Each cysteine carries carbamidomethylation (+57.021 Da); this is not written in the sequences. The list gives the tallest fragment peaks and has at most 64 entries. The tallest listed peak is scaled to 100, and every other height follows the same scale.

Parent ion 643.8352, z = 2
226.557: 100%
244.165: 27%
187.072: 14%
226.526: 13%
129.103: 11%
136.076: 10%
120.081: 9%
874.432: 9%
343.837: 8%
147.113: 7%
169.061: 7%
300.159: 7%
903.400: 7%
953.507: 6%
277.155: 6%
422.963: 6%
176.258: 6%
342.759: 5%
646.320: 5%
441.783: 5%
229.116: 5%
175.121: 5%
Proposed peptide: EGILDLTWDPK
Est. probability: 99%
Theoretical neutral mass: 1285.6554 Da | Cleavages seen: 6 of 10 | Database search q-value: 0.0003 | Source protein: Trehalase (FOMPIDRAFT_121769, S8E6J1) | Location: 442-452 | Measured neutral mass: 1285.656 Da
Interpreted peaks:
129.103  y(1)-18
147.113  y(1)
169.061  b(2)-18
187.072  b(2)
244.165  y(2)
300.159  b(3)
646.320  y(5)
874.432  y(7)

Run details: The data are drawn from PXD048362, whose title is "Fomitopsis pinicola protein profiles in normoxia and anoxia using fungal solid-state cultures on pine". This one is from Fomitopsis pinicola. The peptides come from proteins digested with trypsin. The instrument in this experiment was Orbitrap Exploris 480.